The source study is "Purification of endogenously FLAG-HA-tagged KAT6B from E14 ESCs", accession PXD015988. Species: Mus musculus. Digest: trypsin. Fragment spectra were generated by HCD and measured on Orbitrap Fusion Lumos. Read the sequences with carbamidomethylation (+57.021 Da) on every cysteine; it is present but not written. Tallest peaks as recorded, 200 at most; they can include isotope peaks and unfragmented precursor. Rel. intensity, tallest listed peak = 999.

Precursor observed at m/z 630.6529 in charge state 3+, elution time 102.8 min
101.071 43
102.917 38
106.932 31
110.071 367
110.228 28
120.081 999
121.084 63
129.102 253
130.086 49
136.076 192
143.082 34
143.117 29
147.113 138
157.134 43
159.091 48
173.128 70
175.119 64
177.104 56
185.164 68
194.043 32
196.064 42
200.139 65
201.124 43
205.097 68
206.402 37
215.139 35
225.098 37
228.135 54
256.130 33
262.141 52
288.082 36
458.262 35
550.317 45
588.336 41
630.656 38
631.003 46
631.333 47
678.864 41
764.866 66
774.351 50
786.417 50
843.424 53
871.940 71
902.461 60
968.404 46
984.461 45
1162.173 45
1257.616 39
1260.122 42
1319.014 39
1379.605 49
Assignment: FGDDVVEIIKDSNPVDK, 99%
Chemical formula: C83H132N20O30 | Share of listed intensity explained: 50% | Cleavages seen: 8 of 16 | Precursor neutral mass: 1888.937 Da | Order not shown by the fragments: D3-V5, V6-I9, D11-N13, P14-V15
Labelled peaks:
120.08 → Imm-F
121.08 → Imm-F isotope
129.10 → y1-H2O
130.09 → y1-NH3
147.11 → y1
177.10 → a2
205.10 → b2
262.14 → y2
288.08 → internal GDD
458.26 → y4
630.66 → parent+++
678.86 → y12++
774.35 → y7
843.42 → y15++
871.94 → y16++
902.46 → y8